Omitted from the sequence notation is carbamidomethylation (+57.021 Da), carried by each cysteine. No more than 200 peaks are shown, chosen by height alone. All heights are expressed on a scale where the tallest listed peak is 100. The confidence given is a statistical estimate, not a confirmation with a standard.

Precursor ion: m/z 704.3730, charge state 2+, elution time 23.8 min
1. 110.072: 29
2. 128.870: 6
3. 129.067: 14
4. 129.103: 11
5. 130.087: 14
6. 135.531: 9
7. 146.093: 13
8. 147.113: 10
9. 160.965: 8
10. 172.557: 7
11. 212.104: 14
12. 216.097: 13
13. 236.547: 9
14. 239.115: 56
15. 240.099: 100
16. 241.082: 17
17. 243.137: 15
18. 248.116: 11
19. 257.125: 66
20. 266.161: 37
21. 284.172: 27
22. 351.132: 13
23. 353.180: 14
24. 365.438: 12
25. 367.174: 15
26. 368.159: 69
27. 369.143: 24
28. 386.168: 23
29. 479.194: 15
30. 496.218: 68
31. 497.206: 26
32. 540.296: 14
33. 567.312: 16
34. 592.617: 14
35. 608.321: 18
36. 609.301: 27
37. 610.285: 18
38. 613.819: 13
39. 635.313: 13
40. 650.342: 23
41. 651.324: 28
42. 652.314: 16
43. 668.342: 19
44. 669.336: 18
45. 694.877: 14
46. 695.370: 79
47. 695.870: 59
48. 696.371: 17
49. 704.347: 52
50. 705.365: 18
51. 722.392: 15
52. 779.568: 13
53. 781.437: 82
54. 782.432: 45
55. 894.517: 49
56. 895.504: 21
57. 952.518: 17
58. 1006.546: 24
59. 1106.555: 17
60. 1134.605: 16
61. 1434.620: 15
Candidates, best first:
1. QQQ(+0.98)QLLQQQHK (prob. 45%)
2. QQQ(+0.98)QLIQQQHK (prob. 45%)
3. QQQQ(+0.98)LLQQQHK (prob. 5%)
Measured neutral mass: 1406.731 Da
Identified fragments (top candidate):
| m/z | ion |
|---|---|
| 147.113 | y1 |
| 284.172 | y2 |
| 781.437 | y6 |
| 894.517 | y7 |
| 257.125 | b2 |
| 386.168 | b3 |
| 129.103 | y1-H2O |
| 130.087 | y1-NH3 |
| 266.161 | y2-H2O |
| 651.324 | y5-NH3 |
| 239.115 | b2-H2O |
| 240.099 | b2-NH3 |
| 368.159 | b3-H2O |
| 369.143 | b3-NH3 |
| 496.218 | b4-H2O |
| 609.301 | b5-H2O |
| 610.285 | b5-NH3 |
| 722.392 | b6-H2O |
| 1106.555 | b9-H2O |
| 695.370 | precursor-H2O^2 |
| 110.072 | immonium H |
| 695.870 | precursor-H2O^2 iso1 |
| 696.371 | precursor-H2O^2 iso2 |

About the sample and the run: Source organism: Homo sapiens. Protease for the digest: trypsin. Fragmentation | HCD.